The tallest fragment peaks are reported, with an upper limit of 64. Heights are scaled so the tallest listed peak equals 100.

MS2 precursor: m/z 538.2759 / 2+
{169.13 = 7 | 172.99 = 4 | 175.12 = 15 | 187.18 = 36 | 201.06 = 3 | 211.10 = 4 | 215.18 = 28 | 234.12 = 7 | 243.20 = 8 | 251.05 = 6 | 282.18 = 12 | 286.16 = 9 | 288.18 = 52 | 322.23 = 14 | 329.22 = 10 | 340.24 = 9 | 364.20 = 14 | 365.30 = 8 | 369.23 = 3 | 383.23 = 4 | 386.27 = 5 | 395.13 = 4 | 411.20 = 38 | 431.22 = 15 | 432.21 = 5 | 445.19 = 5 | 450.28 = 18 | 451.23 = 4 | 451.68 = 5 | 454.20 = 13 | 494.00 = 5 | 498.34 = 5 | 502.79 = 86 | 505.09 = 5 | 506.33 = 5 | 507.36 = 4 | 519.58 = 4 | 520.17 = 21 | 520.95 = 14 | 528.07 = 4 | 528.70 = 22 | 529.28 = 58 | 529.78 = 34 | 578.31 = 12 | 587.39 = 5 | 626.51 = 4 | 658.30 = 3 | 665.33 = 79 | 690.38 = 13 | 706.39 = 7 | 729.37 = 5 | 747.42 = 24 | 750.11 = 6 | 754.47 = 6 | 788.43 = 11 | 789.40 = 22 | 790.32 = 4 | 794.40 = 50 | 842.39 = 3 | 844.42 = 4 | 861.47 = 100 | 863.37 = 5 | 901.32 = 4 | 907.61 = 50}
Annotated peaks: 169.13 b2+; 175.12 y1+; 282.18 b3+; 322.23 y2+; 383.23 a4+; 411.20 b4+; 450.28 y3+; 451.23 y3+ 13C; 454.20 y7++; 498.34 b5+; 502.79 y8++; 529.28 precursor-H2O++; 578.31 y4+; 665.33 y5+; 754.47 b7+; 794.40 y6+; 901.32 b8+; 907.61 y7+
Suggested sequence: APLESQQFR, confident
Formula: C47H74N14O15; Calculated monoisotopic mass: 1074.5458 Da; Cleavages seen: 8 of 8; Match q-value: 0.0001; Species: Prymnesium parvum; Stretches of unproven order: none

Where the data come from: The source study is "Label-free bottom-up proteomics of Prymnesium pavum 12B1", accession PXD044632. The sample is from Prymnesium parvum. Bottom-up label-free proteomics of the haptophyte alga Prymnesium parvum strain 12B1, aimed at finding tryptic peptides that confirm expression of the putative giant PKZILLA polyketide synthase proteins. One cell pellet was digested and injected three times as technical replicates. Recorded for this sample: strain: 12B1; material: lyophilized cell pellet; extract: tryptic peptides (urea/SDS lysate). The digestion used trypsin. The mass spectrometer used was Orbitrap Fusion, with CID as the fragmentation method. Fragment m/z values are accurate only to about 0.5.